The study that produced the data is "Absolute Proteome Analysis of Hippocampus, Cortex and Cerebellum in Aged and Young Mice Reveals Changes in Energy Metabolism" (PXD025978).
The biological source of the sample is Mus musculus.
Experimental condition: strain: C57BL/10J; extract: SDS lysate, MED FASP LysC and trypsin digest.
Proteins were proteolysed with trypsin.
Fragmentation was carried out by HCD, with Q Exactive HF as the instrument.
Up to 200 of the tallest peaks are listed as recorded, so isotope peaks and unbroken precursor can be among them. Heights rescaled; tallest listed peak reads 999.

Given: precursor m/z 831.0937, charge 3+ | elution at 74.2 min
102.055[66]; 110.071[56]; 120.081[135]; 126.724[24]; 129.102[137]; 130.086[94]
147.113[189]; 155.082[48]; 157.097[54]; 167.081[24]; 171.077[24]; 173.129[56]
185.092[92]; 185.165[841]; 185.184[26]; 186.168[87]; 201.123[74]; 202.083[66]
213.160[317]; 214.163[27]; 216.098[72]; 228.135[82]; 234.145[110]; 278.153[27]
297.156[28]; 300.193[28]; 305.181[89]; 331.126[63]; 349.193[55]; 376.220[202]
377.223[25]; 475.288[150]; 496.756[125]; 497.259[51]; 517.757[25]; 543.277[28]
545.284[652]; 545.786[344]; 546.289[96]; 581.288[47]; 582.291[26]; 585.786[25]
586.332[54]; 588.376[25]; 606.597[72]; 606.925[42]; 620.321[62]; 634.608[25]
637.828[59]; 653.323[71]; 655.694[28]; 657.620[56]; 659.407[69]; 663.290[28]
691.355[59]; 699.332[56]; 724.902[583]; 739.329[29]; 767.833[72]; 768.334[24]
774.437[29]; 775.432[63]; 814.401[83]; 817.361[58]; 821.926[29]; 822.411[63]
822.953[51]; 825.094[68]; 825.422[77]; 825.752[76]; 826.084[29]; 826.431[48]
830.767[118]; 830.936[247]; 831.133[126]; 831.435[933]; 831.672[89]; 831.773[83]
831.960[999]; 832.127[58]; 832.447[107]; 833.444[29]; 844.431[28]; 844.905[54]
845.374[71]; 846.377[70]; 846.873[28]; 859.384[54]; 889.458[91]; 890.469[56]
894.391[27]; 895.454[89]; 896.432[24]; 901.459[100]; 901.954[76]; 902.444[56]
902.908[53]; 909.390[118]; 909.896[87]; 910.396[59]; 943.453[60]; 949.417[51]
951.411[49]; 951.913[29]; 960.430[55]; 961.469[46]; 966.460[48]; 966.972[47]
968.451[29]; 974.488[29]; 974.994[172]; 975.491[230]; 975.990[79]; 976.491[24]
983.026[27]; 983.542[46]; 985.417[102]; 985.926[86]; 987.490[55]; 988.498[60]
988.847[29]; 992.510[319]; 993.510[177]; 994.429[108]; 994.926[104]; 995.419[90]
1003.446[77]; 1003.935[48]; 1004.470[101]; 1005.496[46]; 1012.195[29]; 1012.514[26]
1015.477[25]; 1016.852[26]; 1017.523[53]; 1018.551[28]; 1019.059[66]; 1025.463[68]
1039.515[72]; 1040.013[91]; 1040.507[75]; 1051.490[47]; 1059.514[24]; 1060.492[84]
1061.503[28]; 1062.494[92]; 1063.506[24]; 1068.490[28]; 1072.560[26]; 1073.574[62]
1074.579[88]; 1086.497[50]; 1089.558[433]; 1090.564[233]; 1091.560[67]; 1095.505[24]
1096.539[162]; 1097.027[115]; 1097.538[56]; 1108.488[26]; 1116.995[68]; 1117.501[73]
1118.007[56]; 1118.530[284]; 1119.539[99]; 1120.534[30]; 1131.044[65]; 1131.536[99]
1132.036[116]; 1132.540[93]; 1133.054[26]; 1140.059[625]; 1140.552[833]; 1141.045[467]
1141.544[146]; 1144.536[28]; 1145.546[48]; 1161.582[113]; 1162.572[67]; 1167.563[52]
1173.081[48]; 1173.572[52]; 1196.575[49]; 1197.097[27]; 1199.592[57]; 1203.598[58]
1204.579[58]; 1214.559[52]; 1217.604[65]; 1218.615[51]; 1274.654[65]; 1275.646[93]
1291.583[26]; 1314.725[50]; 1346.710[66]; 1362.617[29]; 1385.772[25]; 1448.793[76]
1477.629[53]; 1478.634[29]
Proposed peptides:
1. VISNEFNSRNLVNDDDAIVAASK (fairly confident)
Modified residues: none
Elemental formula: C105H171N31O39
Monoisotopic mass: 2490.2350 Da
Precursor mass error: +9.7 ppm
Intensity explained: 40%
Backbone bonds with an ion: 19 of 22
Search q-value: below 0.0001
Source protein: Ubiquitin-protein ligase E3A (Ube3a, O08759)
Residues: 346-368
Species: Mus musculus
Observed mass: 2490.259 Da
Residues whose order the peaks leave open: S8-N10, N13-D14
Assigned peaks:
| m/z | ion |
|---|---|
| 147.113 | y1+ |
| 234.145 | y2+ |
| 305.181 | y3+ |
| 376.220 | y4+ |
| 475.288 | y5+ |
| 588.376 | y6+ |
| 659.407 | y7+ |
| 774.437 | y8+ |
| 889.458 | y9+ |
| 1118.530 | y11+ |
| 1217.604 | y12+ |
| 844.431 | y16++ |
| 901.459 | y17++ |
| 974.994 | y18++ |
| 1039.515 | y19++ |
| 1096.539 | y20++ |
| 1140.059 | y21++ |
| 1196.575 | y22++ |
| 213.160 | b2+ |
| 300.193 | b3+ |
| 543.277 | b5+ |
| 1161.582 | b10+ |
| 581.288 | b10++ |
| 1274.654 | b11+ |
| 637.828 | b11++ |
| 1173.081 | b22++ |
| 129.102 | y1-H2O+ |
| 130.086 | y1-NH3+ |
| 1199.592 | y12-H2O+ |
| 1131.044 | y21-H2O++ |
| 1131.536 | y21-NH3++ |
| 1144.536 | b10-NH3+ |
| 943.453 | b17-H2O++ |
| 185.165 | a2+ |
| 825.094 | precursor-H2O+++ |
| 173.129 | internal-IS-CO |
| 201.123 | internal-IS |
| 202.083 | internal-SN |
| 228.135 | internal-NL |
| 331.126 | internal-SNE |
| 102.055 | immonium E |
| 120.081 | immonium F |
| 186.168 | a2+ M+1 |
| 214.163 | b2+ M+1 |
| 377.223 | y4+ M+1 |
| 825.422 | precursor-H2O+++ M+1 |
| 825.752 | precursor-H2O+++ M+2 |
| 826.084 | precursor-H2O+++ M+3 |
| 901.954 | y17++ M+1 |
| 975.491 | y18++ M+1 |
| 975.990 | y18++ M+2 |
| 976.491 | y18++ M+3 |
| 1040.013 | y19++ M+1 |
| 1040.507 | y19++ M+2 |
| 1119.539 | y11+ M+1 |
| 1120.534 | y11+ M+2 |
| 1132.036 | y21-NH3++ M+1 |
| 1132.540 | y21-NH3++ M+2 |
| 1140.552 | y21++ M+1 |
| 1141.045 | y21++ M+2 |
| 1141.544 | y21++ M+3 |
| 1218.615 | y12+ M+1 |
| 1275.646 | b11+ M+1 |